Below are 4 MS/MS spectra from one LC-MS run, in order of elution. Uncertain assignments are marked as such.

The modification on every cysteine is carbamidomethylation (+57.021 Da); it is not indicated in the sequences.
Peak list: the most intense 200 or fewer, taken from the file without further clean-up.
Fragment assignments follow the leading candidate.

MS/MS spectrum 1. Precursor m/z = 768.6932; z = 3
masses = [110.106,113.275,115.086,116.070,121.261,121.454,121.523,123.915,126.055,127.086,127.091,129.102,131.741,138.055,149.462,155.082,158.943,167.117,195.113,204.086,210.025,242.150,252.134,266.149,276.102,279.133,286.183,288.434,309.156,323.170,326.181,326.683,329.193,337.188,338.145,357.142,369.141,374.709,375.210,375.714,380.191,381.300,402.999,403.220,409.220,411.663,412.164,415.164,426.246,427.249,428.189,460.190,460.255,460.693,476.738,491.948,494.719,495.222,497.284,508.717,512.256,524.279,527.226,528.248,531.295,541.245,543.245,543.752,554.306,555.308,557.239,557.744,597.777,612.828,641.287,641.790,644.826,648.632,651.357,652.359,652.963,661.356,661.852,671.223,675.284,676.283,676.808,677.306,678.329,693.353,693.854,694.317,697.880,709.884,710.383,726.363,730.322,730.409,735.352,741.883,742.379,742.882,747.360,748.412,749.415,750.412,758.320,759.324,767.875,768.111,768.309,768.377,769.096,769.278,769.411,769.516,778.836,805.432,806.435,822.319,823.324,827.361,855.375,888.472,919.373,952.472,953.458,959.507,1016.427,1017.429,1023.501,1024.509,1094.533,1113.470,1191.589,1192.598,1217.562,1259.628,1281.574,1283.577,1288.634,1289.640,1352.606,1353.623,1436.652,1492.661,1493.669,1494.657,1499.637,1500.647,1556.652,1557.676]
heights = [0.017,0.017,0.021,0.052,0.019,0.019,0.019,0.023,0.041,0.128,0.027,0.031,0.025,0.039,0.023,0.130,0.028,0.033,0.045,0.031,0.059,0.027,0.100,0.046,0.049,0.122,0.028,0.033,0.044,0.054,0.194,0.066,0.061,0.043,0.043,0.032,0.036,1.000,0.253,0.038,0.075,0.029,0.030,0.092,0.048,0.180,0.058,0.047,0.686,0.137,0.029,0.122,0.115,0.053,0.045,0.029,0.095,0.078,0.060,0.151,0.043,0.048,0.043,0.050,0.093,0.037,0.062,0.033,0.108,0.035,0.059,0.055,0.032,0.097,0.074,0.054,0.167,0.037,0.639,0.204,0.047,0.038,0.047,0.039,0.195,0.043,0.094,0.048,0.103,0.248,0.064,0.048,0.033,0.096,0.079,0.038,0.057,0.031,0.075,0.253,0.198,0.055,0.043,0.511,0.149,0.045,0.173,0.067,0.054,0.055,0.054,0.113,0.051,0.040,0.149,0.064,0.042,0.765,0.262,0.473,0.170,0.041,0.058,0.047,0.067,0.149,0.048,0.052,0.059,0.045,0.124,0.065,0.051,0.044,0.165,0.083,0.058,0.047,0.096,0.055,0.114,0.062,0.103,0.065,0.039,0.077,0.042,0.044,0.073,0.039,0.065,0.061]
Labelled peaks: no ion series assigned
What it could be: unassigned

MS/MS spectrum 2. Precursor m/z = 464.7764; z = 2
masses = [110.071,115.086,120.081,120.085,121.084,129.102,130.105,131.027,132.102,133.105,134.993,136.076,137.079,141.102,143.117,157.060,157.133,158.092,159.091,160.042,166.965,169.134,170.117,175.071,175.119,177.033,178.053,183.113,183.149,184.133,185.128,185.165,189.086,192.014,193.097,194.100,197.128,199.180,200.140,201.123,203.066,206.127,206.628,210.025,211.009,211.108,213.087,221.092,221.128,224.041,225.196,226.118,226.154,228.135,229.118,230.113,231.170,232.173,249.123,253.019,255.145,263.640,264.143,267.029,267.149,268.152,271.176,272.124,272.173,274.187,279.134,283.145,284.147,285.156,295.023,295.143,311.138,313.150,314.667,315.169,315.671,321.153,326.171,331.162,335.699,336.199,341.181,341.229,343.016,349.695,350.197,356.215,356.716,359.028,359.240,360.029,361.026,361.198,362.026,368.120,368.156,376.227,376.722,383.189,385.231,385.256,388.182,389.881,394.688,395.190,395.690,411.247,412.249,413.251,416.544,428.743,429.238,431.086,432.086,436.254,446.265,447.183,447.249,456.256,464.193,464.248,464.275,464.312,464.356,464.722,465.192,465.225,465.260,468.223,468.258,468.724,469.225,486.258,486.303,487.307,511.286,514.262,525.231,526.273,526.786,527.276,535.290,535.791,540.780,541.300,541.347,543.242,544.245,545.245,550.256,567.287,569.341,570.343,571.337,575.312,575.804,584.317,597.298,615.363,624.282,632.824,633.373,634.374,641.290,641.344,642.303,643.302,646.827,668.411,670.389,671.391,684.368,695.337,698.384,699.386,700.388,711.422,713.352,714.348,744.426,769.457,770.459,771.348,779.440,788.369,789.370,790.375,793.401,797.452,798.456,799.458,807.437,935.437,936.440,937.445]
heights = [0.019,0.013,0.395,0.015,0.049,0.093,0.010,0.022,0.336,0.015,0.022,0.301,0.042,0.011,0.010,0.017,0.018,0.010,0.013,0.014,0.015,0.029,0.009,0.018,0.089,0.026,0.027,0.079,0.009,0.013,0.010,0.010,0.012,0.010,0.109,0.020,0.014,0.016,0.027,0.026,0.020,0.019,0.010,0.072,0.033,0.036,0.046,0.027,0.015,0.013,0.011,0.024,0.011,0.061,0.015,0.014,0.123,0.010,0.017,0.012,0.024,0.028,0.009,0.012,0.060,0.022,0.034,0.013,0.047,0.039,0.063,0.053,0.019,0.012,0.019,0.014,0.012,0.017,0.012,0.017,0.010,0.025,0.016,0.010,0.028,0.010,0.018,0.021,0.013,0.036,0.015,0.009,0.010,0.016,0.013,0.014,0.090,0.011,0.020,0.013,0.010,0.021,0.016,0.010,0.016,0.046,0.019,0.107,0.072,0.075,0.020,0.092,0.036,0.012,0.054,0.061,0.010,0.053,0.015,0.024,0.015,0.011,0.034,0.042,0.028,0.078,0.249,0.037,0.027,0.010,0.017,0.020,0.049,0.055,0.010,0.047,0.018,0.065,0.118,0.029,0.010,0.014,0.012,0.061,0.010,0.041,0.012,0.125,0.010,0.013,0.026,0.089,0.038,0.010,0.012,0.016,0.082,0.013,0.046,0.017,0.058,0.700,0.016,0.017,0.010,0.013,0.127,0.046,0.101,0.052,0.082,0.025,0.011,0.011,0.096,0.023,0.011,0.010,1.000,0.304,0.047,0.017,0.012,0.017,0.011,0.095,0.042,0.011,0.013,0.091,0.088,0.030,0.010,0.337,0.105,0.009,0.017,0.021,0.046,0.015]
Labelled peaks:
y1 +L: 132.102
y2 +V: 231.170
y6: 744.426
b2 +AL: 185.128
b3 +R: 341.229
b4 +D: 456.256
b5 +L: 569.341
b6 +E: 698.384
b6 2+: 349.695
b7 +V: 797.452
b6-NH3 2+: 341.181
b7-H2O: 779.440
a2: 157.133
a5: 541.347
a6: 670.389
a7: 769.457
int. RDLE: 514.262
y1 iso1: 133.105
y2 iso1: 232.173
b6 2+ iso1: 350.197
b5 iso1: 570.343
a6 iso1: 671.391
b6 iso1: 699.386
b6 iso2: 700.388
a7 iso1: 770.459
b7 iso1: 798.456
b7 iso2: 799.458
What it could be:
- ALRDLEVL - strong, 95%

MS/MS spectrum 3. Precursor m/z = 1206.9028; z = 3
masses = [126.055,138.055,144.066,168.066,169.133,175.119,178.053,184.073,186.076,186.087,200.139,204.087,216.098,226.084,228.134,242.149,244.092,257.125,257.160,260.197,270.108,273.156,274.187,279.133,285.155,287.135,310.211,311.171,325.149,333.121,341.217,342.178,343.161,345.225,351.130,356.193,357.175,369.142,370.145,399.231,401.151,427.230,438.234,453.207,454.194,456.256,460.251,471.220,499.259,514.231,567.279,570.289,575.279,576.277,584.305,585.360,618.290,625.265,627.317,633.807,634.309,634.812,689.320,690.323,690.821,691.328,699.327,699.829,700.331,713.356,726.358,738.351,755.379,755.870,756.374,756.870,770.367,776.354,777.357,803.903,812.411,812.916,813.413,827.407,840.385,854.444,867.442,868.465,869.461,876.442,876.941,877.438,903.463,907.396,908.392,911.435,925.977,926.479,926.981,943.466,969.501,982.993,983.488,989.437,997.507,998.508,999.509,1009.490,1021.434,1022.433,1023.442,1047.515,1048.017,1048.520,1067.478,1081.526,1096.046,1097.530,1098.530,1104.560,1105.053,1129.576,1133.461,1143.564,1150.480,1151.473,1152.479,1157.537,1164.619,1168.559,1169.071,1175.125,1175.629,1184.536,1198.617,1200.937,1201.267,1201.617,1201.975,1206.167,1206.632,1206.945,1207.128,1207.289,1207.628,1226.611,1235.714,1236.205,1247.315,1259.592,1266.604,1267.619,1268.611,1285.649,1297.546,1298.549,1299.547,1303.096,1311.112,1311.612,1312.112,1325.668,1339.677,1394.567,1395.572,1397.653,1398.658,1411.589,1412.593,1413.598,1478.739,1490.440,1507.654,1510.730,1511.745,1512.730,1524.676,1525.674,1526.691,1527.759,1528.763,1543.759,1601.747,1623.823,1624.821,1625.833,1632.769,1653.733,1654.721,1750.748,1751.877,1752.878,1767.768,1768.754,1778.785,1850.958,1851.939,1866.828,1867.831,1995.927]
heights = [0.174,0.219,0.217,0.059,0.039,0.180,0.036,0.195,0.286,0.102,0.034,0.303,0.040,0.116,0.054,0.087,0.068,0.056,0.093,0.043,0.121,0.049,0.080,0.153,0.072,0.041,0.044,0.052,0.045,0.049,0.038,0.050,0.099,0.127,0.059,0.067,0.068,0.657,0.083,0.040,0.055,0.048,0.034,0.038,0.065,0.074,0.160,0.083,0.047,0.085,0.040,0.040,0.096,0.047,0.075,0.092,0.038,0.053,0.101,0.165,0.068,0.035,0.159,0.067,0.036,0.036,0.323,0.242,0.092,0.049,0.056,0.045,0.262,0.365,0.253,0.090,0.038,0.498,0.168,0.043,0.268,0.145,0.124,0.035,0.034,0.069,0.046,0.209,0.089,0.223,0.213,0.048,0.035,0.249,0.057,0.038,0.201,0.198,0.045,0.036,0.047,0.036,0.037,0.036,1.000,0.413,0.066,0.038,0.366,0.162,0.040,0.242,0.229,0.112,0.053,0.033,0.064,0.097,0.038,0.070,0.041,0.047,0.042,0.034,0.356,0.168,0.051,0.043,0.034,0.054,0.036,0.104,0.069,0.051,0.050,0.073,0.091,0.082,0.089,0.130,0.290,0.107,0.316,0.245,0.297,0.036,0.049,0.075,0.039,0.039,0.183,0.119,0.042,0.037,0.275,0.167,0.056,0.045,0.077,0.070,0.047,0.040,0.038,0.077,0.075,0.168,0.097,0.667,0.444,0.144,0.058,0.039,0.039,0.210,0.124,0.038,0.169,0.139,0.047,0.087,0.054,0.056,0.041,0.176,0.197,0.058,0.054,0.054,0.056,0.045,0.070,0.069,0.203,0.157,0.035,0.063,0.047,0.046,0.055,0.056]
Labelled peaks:
y1 +R: 175.119
y2 +V: 274.187
y3 +A: 345.225
y4 +D: 460.251
y5 +D: 575.279
y6 +N: 689.320
y7 +S: 776.354
y8 +M: 907.396
y9 +N: 1021.434
y10 +E: 1150.480
y11 +F: 1297.546
y12 +N: 1411.589
y13 +I: 1524.676
y15 +NE: 1767.768
y16 +V: 1866.828
y23 2+: 1311.112
y32 3+: 1168.559
b3 +GGA: 186.087
b4 +V: 285.155
b5 +A: 356.193
b6 +A: 427.230
b9 +DGR: 755.379
b10 +I: 868.465
b11 +E: 997.507
b11 2+: 499.259
b14 +PGD: 1266.604
b14 2+: 633.807
b15 +M: 1397.653
b15 2+: 699.327
b16 +L: 1510.730
b16 2+: 755.870
b17 +L: 1623.823
b17 2+: 812.411
b18 +Q: 1751.877
b18 2+: 876.442
b19 +V: 1850.958
b19 2+: 925.977
b20 2+ +N: 982.993
b21 2+ +E: 1047.515
y2-NH3: 257.160
y10-NH3: 1133.461
y12-NH3: 1394.567
y13-NH3: 1507.654
y15-NH3: 1750.748
y17-NH3 2+: 989.437
b9-NH3: 738.351
b17-NH3 2+: 803.903
b18-H2O 2+: 867.442
int. QV-CO: 200.139
int. NE-CO: 216.098
int. NE-H2O: 226.084
int. QV: 228.134
int. LQ: 242.149
int. NE: 244.092
int. PGD: 270.108
int. VNE-H2O: 325.149
int. NMS: 333.121
int. LQV: 341.217
int. QVN: 342.178
int. VNE: 343.161
int. NEI: 357.175
int. PGDM: 401.151
int. GRIE: 456.256
int. QVNE: 471.220
int. PGDML: 514.231
int. PGDMLL: 627.317
y5 iso1: 576.277
b14 2+ iso1: 634.309
b14 2+ iso2: 634.812
y6 iso1: 690.323
y6 iso2: 691.328
b15 2+ iso1: 699.829
b15 2+ iso2: 700.331
b16 2+ iso1: 756.374
b16 2+ iso2: 756.870
y7 iso1: 777.357
b17 2+ iso1: 812.916
b17 2+ iso2: 813.413
b10 iso1: 869.461
b18 2+ iso1: 876.941
b18 2+ iso2: 877.438
y8 iso1: 908.392
b19 2+ iso1: 926.479
b19 2+ iso2: 926.981
b20 2+ iso1: 983.488
b11 iso1: 998.508
b11 iso2: 999.509
y9 iso1: 1022.433
y9 iso2: 1023.442
b21 2+ iso1: 1048.017
b21 2+ iso2: 1048.520
y11 iso1: 1298.549
y11 iso2: 1299.547
y23 2+ iso1: 1311.612
y23 2+ iso2: 1312.112
y12-NH3 iso1: 1395.572
b15 iso1: 1398.658
y12 iso1: 1412.593
y12 iso2: 1413.598
b16 iso1: 1511.745
y13 iso1: 1525.674
b17 iso1: 1624.821
b17 iso2: 1625.833
b18 iso1: 1752.878
y16 iso1: 1867.831
What it could be:
- GGAVAADGRIEPGDMLLQVNEINFENMSNDDAVR picked at isotope +1 - very strong, 99%

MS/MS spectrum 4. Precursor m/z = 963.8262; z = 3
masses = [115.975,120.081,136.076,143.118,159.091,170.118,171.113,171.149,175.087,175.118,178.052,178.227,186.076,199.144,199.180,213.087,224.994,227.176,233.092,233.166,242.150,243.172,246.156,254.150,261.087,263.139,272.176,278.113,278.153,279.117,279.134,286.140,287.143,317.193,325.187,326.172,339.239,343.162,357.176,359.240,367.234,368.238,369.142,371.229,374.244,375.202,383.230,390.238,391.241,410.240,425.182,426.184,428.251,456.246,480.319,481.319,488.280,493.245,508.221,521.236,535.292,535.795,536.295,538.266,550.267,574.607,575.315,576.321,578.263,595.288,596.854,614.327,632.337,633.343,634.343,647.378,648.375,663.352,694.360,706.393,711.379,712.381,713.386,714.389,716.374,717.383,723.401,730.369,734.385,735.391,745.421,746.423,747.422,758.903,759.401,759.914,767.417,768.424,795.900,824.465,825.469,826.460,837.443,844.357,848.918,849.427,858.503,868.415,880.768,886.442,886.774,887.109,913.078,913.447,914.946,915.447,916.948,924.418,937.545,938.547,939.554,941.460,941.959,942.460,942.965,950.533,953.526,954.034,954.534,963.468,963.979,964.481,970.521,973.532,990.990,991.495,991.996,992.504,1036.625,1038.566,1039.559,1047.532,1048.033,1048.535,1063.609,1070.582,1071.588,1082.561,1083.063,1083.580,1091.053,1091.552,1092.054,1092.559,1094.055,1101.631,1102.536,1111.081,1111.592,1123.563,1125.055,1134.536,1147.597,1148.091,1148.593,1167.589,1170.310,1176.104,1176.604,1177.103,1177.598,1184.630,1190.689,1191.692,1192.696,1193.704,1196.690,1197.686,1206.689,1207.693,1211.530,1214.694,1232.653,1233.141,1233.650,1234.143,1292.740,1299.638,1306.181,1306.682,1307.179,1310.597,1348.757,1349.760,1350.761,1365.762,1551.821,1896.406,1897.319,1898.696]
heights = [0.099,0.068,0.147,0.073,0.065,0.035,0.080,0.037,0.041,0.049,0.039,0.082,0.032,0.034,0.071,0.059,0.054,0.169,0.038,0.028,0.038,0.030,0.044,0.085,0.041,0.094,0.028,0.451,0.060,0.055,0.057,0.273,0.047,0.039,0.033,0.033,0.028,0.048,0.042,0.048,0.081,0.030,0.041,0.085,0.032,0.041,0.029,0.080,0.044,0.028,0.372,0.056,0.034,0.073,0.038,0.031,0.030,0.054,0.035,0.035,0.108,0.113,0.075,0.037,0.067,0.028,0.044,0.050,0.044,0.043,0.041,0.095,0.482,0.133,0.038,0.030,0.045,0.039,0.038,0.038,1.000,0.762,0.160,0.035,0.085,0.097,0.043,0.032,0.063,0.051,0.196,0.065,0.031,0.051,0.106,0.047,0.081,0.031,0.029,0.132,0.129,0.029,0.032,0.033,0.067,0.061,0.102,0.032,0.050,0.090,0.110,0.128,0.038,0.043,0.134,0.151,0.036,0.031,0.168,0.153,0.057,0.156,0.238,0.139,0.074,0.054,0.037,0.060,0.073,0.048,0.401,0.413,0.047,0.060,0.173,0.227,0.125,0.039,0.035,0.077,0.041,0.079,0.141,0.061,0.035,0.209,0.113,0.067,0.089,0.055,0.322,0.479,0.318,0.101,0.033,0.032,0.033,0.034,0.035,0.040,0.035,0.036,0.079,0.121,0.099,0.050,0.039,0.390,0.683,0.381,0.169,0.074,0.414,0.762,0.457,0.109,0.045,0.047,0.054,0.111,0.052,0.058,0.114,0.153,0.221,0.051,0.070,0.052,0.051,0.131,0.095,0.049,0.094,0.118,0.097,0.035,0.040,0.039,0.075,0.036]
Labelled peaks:
y2 +MK: 278.153
y5 +GSI: 535.292
y6 +I: 648.375
y10: 1038.566
y16 2+: 848.918
y18 2+ +GQ: 941.460
y19 2+ +V: 990.990
y20 2+ +I: 1047.532
y21 2+ +S: 1091.053
y22 2+ +I: 1147.597
y23 2+ +G: 1176.104
y24 2+ +L: 1232.653
b2 +YN: 278.113
b3 +F: 425.182
b4 +L: 538.266
b5 +G: 595.288
y23-NH3 2+: 1167.589
b2-NH3: 261.087
b4-NH3: 521.236
b5-NH3: 578.263
b17-H2O 2+: 916.948
int. DGGI: 343.162
int. LGIS: 371.229
int. NFL: 375.202
int. IYI: 390.238
F immonium: 120.081
Y immonium: 136.076
b2 iso1: 279.117
int. IYI iso1: 391.241
b3 iso1: 426.184
y5 iso1: 536.295
y16 2+ iso1: 849.427
y18 2+ iso1: 941.959
y18 2+ iso2: 942.460
y18 2+ iso3: 942.965
y19 2+ iso1: 991.495
y19 2+ iso2: 991.996
y19 2+ iso3: 992.504
y20 2+ iso1: 1048.033
y20 2+ iso2: 1048.535
y21 2+ iso1: 1091.552
y21 2+ iso2: 1092.054
y21 2+ iso3: 1092.559
y22 2+ iso1: 1148.091
y22 2+ iso2: 1148.593
y23 2+ iso1: 1176.604
y23 2+ iso2: 1177.103
y23 2+ iso3: 1177.598
What it could be:
- YNFLGISIVGQSNERGDGGIYIGSIMK picked at isotope +1 - very strong, 99%

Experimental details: The specimen is from Homo sapiens. Enzyme used for proteolysis: trypsin. Method used for fragmentation: HCD.